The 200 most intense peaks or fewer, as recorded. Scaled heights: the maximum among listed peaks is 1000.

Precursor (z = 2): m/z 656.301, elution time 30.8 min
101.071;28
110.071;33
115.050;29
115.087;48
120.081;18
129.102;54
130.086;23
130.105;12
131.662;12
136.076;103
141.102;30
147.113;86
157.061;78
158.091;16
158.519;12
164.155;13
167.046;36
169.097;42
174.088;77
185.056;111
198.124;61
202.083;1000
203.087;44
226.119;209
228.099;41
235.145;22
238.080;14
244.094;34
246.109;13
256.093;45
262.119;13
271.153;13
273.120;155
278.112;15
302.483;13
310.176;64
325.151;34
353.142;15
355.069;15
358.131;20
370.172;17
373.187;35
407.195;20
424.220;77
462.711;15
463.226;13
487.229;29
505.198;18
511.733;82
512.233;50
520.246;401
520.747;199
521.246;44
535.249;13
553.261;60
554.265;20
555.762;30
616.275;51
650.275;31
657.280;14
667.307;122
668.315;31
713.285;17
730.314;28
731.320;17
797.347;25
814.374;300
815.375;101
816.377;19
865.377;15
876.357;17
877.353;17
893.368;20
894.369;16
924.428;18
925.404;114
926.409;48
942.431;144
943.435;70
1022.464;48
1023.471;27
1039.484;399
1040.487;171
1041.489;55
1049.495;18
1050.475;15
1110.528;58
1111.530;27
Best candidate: SNAPQFNENYK (confidence 99%)
Formula: C57H82N16O20
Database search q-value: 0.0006
Source protein: Merozoite surface protein MSA180 (PF3D7_1014100, Q8IJQ4)
Protein positions: 1354-1364
Species: Plasmodium falciparum
Measured neutral mass: 1310.587 Da
Peptide ends: one end was not made by the enzyme
Stretches of unproven order: S1-N2
Peak identities: 147.113 is y1 | 310.176 is y2 | 424.220 is y3 | 553.261 is y4 | 667.307 is y5 | 814.374 is y6 | 942.431 is y7 | 1039.484 is y8 | 520.246 is y8^2 | 1110.528 is y9 | 555.762 is y9^2 | 202.083 is b2 | 273.120 is b3 | 370.172 is b4 | 129.102 is y1-H2O | 130.086 is y1-NH3 | 407.195 is y3-NH3 | 535.249 is y4-H2O | 650.275 is y5-NH3 | 325.151 is y5-H2O^2 | 797.347 is y6-NH3 | 924.428 is y7-H2O | 925.404 is y7-NH3 | 462.711 is y7-H2O^2 | 1022.464 is y8-NH3 | 511.733 is y8-NH3^2 | 185.056 is b2-NH3 | 256.093 is b3-NH3 | 353.142 is b4-NH3 | 174.088 is a2 | 141.102 is AP-CO internal | 169.097 is AP internal | 198.124 is PQ-CO internal | 226.119 is PQ internal | 244.094 is NE internal | 262.119 is FN internal | 278.112 is NY internal | 373.187 is PQF internal | 487.229 is PQFN internal | 616.275 is PQFNE internal | 730.314 is PQFNEN internal | 101.071 is imm Q | 120.081 is imm F | 136.076 is imm Y | 130.105 is y1-H2O 13C | 203.087 is b2 13C | 512.233 is y8-NH3^2 13C | 520.747 is y8^2 13C | 521.246 is y8^2 13C2 | 554.265 is y4 13C | 668.315 is y5 13C | 731.320 is PQFNEN internal 13C | 815.375 is y6 13C | 816.377 is y6 13C2 | 926.409 is y7-NH3 13C | 943.435 is y7 13C | 1023.471 is y8-NH3 13C | 1040.487 is y8 13C | 1041.489 is y8 13C2 | 1111.530 is y9 13C

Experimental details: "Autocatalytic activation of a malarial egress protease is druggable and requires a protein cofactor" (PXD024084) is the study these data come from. Organism: Plasmodium falciparum 3D7. The sample: material: schizonts (in human erythrocytes); extract: anti-HA immunoprecipitate, SDS-PAGE gel band; fraction: gel band I. The peptides come from proteins digested with trypsin. Peptides were fragmented with HCD and the spectra were recorded on Orbitrap Fusion Lumos.